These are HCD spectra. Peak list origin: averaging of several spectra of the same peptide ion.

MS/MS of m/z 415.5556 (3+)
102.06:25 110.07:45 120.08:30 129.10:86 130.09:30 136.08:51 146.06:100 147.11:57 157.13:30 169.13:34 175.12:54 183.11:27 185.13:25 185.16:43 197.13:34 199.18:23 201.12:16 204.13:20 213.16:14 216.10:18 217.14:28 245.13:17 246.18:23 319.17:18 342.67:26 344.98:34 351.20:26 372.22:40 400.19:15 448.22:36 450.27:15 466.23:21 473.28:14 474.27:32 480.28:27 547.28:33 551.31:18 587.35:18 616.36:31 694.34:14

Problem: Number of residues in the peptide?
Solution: 12 residues in total.

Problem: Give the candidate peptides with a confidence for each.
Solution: VPPGVDEAAYVK 0.99

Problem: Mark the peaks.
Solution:
129.10  y1-H2O
147.11  y1
136.08  imm. Y
169.13  a2
197.13  b2
547.28  b6-H2O
130.09  y1-NH3
480.28  y4
351.20  b4
102.06  imm. E
246.18  y2
466.23  internal PPGVD
551.31  y5
450.27  b5
694.34  b7